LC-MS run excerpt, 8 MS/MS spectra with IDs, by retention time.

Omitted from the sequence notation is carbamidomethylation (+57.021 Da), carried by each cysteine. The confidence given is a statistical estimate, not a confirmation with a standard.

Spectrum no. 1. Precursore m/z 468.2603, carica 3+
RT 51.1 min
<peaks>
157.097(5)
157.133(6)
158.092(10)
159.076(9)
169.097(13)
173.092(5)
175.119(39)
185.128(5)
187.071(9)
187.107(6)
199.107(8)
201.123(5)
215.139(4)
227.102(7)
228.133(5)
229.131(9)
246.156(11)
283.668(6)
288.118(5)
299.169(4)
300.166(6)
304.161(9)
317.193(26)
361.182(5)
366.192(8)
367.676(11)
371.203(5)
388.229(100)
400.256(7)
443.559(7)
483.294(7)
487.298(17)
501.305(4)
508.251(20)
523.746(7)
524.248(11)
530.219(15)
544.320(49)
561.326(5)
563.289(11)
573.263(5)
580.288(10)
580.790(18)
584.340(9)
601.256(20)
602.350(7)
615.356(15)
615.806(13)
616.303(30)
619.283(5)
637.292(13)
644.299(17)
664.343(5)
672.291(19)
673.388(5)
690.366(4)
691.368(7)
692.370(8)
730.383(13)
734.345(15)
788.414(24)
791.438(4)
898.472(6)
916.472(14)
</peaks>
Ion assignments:
GV internal 157.097
AL-CO internal 157.133
y1-NH3 158.092
SA internal 159.076
TA internal 173.092
y1 175.119
AL internal 185.128
AD internal 187.071
b2-NH3 199.107
LT internal 215.139
AGV internal 228.133
y2-NH3 229.131
y2 246.156
TAD internal 288.118
AGVA internal 299.169
y3-NH3 300.166
y3 317.193
y4-NH3 371.203
y4 388.229
b4 400.256
b5-H2O 483.294
y5 487.298
b5 501.305
y6 544.320
b6-H2O 584.340
b6 602.350
y7 615.356
b7 673.388
y8 730.383
b8 788.414
b10 916.472
Putative peptide: KSALTTADAGVAAAR
Estimated confidence: 99%
Competing matches: none close
Theoretical neutral mass: 1401.7576 Da | Mass error: +1.1 ppm | Intensity explained: 56% | Backbone bonds with an ion: 11 of 14
Likely also present: DREEAAPEFADR [z=3] - y3 361.182, y4 508.251, b4 530.219, b5 601.256, y5 637.292, b6 672.291, y6 734.345

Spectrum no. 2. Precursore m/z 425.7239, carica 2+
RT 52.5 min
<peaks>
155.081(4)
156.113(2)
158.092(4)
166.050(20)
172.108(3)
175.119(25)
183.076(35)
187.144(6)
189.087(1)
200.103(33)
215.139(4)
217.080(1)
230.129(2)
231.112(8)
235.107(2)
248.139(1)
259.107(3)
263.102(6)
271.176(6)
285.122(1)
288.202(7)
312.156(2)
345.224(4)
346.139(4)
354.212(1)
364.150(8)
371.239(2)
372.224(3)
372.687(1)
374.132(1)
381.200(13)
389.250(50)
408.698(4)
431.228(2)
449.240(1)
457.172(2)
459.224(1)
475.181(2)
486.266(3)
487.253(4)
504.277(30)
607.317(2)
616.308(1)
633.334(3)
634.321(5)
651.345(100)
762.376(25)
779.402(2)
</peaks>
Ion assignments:
y1-NH3 158.092
a2 172.108
y1 175.119
b2-NH3 183.076
TI-CO internal 187.144
DT-CO internal 189.087
b2 200.103
TI internal 215.139
DT internal 217.080
FD-CO internal 235.107
FD internal 263.102
y2-NH3 271.176
y2 288.202
FDT-H2O internal 346.139
FDT internal 364.150
y3-H2O 371.239
y3-NH3 372.224
y6-H2O²⁺ 381.200
y3 389.250
y4-H2O 486.266
y4-NH3 487.253
y4 504.277
y5-H2O 633.334
y5-NH3 634.321
y5 651.345
y6-NH3 762.376
y6 779.402
Putative peptide: AQFDTIR
Estimated confidence: 99%
Competing matches: none close
Theoretical neutral mass: 849.4345 Da | Mass error: -1.4 ppm | Intensity explained: 85% | Backbone bonds with an ion: 6 of 6

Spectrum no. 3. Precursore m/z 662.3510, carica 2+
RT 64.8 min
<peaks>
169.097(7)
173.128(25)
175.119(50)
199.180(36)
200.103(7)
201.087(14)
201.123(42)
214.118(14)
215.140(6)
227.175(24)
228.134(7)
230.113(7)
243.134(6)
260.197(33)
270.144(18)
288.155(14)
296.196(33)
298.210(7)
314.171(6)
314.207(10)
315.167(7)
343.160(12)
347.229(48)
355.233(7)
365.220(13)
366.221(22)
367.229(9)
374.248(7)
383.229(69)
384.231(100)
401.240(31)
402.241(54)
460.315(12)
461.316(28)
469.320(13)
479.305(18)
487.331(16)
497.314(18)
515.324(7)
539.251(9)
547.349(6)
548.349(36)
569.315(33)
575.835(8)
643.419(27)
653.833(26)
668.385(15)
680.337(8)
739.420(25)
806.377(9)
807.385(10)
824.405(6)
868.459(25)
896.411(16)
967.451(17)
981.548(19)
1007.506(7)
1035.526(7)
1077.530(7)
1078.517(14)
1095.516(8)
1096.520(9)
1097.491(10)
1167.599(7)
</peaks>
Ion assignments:
y1 175.119
b3 214.118
a4 315.167
b4 343.160
y5 569.315
y6 668.385
y7 739.420
y8 868.459
y9 981.548
Putative peptide: AAAELEAVGLSHR
Estimated confidence: 99%
Competing matches: none close
Theoretical neutral mass: 1322.6943 Da | Mass error: -5.1 ppm | Intensity explained: 16% | Backbone bonds with an ion: 7 of 12
Likely also present: LLQASEYNVER [z=2] - b2 227.175, b3 355.233, y5 680.337, y7 896.411, y8 967.451

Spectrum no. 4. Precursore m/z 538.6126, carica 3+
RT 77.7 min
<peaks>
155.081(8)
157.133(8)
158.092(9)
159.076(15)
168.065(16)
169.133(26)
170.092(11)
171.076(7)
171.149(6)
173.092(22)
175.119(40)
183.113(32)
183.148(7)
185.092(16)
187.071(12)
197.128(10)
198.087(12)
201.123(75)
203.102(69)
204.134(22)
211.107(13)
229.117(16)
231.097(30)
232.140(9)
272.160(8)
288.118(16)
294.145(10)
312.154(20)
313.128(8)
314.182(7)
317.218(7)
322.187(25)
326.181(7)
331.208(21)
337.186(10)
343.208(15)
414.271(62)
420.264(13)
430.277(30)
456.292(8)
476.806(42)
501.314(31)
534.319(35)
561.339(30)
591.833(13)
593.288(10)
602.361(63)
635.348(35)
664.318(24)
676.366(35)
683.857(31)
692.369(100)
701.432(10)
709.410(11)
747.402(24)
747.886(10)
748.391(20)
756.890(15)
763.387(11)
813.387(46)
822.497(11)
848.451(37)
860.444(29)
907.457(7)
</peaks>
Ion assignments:
y1-NH3 158.092
y1 175.119
a2 203.102
b2 231.097
y3-NH3 326.181
y3 343.208
y7²⁺ 420.264
y4 456.292
y8²⁺ 476.806
y9²⁺ 534.319
y10²⁺ 591.833
y11²⁺ 635.348
y12-NH3²⁺ 683.857
y12²⁺ 692.369
y6-NH3 709.410
y13-H2O²⁺ 747.886
y13²⁺ 756.890
y7-NH3 822.497
Putative peptide: TENSDDILNRLPAR
Estimated confidence: 99%
Competing matches: none close
Theoretical neutral mass: 1612.8169 Da | Mass error: -0.6 ppm | Intensity explained: 34% | Backbone bonds with an ion: 10 of 13
Likely also present: LAHVDYGGPVTAVVGR [z=3] - y2 232.140, b3 322.187, y3 331.208, y4 430.277, y5 501.314, y6 602.361, y7 701.432, b8 813.387

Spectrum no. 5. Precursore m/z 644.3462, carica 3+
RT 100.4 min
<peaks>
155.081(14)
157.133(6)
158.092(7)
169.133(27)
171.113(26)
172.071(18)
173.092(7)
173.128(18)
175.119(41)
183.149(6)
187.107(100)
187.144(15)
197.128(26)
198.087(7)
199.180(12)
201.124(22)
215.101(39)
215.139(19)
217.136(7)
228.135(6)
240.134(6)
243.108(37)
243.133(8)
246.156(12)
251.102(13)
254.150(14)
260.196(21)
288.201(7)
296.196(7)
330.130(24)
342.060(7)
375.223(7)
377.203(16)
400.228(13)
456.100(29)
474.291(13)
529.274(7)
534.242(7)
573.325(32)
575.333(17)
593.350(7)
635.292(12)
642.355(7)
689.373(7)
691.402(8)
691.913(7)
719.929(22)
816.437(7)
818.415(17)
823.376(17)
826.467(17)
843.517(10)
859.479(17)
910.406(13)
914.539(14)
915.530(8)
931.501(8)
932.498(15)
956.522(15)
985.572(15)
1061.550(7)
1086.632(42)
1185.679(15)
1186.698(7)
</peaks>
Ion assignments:
y1-NH3 158.092
y1 175.119
a2 187.107
b2 215.101
GPV internal 254.150
y2 288.201
PVV internal 296.196
b3 330.130
y11²⁺ 593.350
y13²⁺ 691.402
y14²⁺ 719.929
y7-NH3 826.467
y7 843.517
y8 914.539
y9 985.572
y10 1086.632
y11 1185.679
Putative peptide: DVDYGPVVTAAAKENILR
Estimated confidence: 99%
Competing matches: none close
Theoretical neutral mass: 1930.0160 Da | Mass error: +0.4 ppm | Intensity explained: 38% | Backbone bonds with an ion: 11 of 17

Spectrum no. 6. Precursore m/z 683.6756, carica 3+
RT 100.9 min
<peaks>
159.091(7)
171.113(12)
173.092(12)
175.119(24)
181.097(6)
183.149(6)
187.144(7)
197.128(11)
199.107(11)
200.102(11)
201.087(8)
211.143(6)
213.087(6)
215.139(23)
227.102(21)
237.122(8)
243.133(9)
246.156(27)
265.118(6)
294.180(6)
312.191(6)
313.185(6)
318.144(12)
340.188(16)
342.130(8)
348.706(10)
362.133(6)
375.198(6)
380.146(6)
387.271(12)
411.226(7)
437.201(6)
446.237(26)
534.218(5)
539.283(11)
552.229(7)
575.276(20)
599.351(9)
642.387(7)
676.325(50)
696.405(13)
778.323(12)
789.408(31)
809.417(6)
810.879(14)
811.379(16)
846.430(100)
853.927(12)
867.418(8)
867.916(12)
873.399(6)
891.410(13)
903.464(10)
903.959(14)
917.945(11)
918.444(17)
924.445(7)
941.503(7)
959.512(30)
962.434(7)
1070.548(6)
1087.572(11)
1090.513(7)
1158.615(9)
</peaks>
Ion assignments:
IG internal 171.113
b2 173.092
y1 175.119
LT-CO internal 187.144
LT-H2O internal 197.128
PE-CO internal 199.107
AQ internal 200.102
EA internal 201.087
DP internal 213.087
LT internal 215.139
PE internal 227.102
TY-CO internal 237.122
EL internal 243.133
y2 246.156
TY internal 265.118
LAQ internal 313.185
b3-H2O 318.144
PEL internal 340.188
DPE internal 342.130
YTD-H2O internal 362.133
y3 375.198
YTD internal 380.146
PELA internal 411.226
b4 437.201
y4 446.237
b5-H2O 534.218
PELAQ internal 539.283
b5 552.229
y5 575.276
y6 676.325
b7 778.323
y7 789.408
y8 846.430
b8-H2O 873.399
b8 891.410
y9-H2O 941.503
y9 959.512
y10-NH3 1070.548
y10 1087.572
b10 1090.513
y11 1158.615
Putative peptide: ATYTDPELAQIGLTEAEAR
Estimated confidence: 99%
Competing matches: none close
Theoretical neutral mass: 2048.0062 Da | Mass error: -0.6 ppm | Intensity explained: 74% | Backbone bonds with an ion: 15 of 18

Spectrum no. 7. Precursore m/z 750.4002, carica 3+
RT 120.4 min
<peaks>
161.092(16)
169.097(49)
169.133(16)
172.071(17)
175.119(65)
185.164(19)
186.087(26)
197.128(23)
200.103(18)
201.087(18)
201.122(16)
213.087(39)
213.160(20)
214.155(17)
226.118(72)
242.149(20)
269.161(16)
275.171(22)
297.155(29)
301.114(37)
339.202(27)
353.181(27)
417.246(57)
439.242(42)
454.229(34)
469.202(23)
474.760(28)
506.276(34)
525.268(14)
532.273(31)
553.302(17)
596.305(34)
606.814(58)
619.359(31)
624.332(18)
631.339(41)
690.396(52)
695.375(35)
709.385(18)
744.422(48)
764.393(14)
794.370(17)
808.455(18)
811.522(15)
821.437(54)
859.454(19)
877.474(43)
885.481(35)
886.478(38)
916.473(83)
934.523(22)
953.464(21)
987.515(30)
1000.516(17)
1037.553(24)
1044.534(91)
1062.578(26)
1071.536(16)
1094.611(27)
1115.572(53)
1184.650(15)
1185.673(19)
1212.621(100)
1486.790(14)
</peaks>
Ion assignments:
AP internal 169.097
a2 169.133
y1 175.119
IV-CO internal 185.164
GAG internal 186.087
b2 197.128
QA internal 200.103
LS internal 201.122
PD internal 213.087
IV internal 213.160
LQ-CO internal 214.155
PAG internal 226.118
LQ internal 242.149
APAG internal 297.155
GAGD internal 301.114
y3 417.246
PDLQ internal 454.229
PAGAGD internal 469.202
PDLQA internal 525.268
y4 532.273
b5 553.302
PDLQAA internal 596.305
y12²⁺ 606.814
b6 624.332
y5 631.339
b7 695.375
y6 744.422
b8 808.455
y7 859.454
b9-H2O 877.474
y8 916.473
y9 987.515
b11 1037.553
y10 1044.534
y11 1115.572
y12 1212.621
Putative peptide: VPDLQAALSAAPAGAGDIVDLER
Estimated confidence: 99%
Competing matches: none close
Theoretical neutral mass: 2248.1699 Da | Mass error: +3.9 ppm | Intensity explained: 66% | Backbone bonds with an ion: 16 of 22

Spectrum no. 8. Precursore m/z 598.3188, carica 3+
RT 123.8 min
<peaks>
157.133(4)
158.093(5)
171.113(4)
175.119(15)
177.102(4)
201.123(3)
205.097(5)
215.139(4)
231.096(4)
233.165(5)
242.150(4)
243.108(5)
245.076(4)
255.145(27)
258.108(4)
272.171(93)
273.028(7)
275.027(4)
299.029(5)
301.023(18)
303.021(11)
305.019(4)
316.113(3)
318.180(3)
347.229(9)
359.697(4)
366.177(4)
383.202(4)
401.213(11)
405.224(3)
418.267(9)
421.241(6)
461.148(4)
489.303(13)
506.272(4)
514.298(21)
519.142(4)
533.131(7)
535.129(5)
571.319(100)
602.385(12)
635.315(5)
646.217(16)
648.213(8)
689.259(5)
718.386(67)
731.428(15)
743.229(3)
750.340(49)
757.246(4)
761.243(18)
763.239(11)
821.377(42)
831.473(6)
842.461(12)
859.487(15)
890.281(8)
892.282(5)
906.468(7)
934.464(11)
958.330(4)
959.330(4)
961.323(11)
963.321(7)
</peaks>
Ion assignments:
y4-NH3²⁺ 201.123
EDA internal 316.113
y3 347.229
b3 405.224
y4 418.267
y8-H2O²⁺ 421.241
y5 489.303
b4 506.272
y6 602.385
b5 635.315
y7 731.428
b6 750.340
b7 821.377
y8-NH3 842.461
y8 859.487
a8 906.468
b8 934.464
Putative peptide: RTFTEDALQELAASIK
Estimated confidence: 99%
Competing matches: none close
Theoretical neutral mass: 1791.9367 Da | Mass error: -1.2 ppm | Intensity explained: 27% | Backbone bonds with an ion: 11 of 15

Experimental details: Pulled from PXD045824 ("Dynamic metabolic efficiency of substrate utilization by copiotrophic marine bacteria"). Organisms in this study: Alteromonas macleodii and Ruegeria pomeroyi DSS-3. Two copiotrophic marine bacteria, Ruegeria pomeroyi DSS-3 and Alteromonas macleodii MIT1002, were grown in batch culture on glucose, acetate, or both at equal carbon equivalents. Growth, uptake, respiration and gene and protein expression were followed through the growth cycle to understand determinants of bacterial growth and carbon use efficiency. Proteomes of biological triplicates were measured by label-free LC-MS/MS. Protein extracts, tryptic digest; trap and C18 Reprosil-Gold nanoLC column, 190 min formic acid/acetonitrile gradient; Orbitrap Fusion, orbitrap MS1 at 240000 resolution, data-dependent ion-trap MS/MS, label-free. Experimental condition: strain: DSS-3; material: cells; medium: acetate. Protease: trypsin. Measured on Orbitrap Fusion.